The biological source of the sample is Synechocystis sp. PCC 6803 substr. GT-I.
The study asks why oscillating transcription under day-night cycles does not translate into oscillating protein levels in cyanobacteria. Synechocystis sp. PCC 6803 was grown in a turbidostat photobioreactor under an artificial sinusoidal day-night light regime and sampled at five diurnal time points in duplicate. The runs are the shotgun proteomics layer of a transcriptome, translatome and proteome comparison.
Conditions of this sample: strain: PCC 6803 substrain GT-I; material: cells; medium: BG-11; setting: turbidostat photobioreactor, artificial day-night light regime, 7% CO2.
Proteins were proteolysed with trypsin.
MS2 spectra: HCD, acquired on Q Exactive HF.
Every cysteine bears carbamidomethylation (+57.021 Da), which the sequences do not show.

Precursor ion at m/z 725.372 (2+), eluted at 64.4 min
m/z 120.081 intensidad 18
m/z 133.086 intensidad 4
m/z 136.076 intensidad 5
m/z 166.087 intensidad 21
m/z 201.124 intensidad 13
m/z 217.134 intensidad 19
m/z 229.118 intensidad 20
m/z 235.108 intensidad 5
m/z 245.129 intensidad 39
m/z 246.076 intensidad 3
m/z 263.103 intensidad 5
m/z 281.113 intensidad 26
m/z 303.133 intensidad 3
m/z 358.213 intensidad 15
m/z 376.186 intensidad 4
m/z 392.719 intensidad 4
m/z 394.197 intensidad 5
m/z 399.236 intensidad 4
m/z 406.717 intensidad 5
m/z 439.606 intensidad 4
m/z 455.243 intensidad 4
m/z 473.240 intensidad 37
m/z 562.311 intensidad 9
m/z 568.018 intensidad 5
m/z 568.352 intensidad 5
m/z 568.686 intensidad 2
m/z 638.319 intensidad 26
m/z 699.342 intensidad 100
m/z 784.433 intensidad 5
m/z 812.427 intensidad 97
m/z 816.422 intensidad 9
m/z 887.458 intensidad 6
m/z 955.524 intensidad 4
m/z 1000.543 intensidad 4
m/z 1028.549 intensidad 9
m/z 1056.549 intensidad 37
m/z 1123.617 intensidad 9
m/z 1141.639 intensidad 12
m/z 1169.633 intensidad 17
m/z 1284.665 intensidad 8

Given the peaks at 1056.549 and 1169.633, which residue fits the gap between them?
The gap amounts to 113.084; the matching residue is leucine or isoleucine (L/I) at residue mass 113.084.

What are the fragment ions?
166.087 y1, 281.113 y2, 394.197 y3, 638.319 y5, 399.236 b3, 699.342 b6, 812.427 b7, 406.717 b7 2+, 455.243 b8 2+, 1056.549 b9, 1169.633 b10, 1284.665 b11, 263.103 y2-H2O, 376.186 y3-H2O, 784.433 a7, 1028.549 a9, 1141.639 a10, 201.124 int DI-CO, 217.134 int PF-CO, 229.118 int DI, 245.129 int PF, 358.213 int IPF, 473.240 int DIPF, 120.081 F immonium

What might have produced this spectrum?
RLEGQDIPFLDF 99%

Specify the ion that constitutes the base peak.
m/z 699.342, ion b6, the first 6 residues (RLEGQD), charge 1+.